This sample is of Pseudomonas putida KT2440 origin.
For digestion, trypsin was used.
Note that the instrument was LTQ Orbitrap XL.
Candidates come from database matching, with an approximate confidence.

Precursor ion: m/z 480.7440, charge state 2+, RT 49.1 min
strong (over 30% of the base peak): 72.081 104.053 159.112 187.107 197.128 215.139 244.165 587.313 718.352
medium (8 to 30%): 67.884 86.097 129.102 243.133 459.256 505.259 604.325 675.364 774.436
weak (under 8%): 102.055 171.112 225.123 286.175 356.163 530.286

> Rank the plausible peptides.
ELMGATNPK
Estimated probability: 99%

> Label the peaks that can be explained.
{"immonium L/I": 86.097, "a1": 102.055, "immonium M": 104.053, "y1-H2O": 129.102, "a2": 215.139, "b2-H2O": 225.123, "b2": 243.133, "y2": 244.165, "b3-H2O": 356.163, "y4": 459.256, "y5": 530.286, "y6": 587.313, "y7": 718.352}
Likely also present: SVVAVGTEAK, charge 2, m/z 480.77; its peaks: b2 187.107, b3 286.175, y5 505.259, y6 604.325, y7 675.364, y8 774.436